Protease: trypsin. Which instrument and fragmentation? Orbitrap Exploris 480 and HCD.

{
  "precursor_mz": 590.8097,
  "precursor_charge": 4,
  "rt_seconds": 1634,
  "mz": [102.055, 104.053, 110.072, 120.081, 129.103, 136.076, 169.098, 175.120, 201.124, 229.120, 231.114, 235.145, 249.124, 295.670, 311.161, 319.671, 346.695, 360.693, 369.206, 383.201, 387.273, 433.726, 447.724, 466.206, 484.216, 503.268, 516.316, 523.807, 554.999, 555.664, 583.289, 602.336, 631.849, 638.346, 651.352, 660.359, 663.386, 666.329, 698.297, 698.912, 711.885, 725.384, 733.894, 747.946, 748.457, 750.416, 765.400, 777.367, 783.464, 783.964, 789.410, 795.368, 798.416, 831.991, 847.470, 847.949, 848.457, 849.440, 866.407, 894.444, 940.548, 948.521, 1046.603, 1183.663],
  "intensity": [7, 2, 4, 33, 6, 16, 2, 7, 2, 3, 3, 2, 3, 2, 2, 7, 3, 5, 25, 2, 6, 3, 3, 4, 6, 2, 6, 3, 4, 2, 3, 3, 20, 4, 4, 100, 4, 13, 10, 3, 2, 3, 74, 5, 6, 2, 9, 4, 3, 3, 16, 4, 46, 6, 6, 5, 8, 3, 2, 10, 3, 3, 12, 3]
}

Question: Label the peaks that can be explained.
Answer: 175.12 y1 +R, 387.27 y3 +LV, 516.32 y4 +E, 663.39 y5 +F, 750.42 y6 +S, 847.47 y7 +P, 948.52 y8 +T, 631.85 y11++ +GTR, 660.36 y12++ +G, 733.89 y13++ +F, 798.42 y14++ +E, 847.95 y15++ +V, 129.10 b2++ +KK, 503.27 b4 +DM, 666.33 b5 +Y, 765.40 b6 +V, 383.20 b6++, 894.44 b7 +E, 447.72 b7++, 651.35 y12-H2O++, 725.38 y13-NH3++, 789.41 y14-H2O++, 201.12 internal VE-CO, 229.12 internal VE, 102.06 Imm-E, 104.05 Imm-M, 120.08 Imm-F, 136.08 Imm-Y, 848.46 y15++ M+1

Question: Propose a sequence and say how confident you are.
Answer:
1) KKDMYVEFGGTRTPSFELVR 99%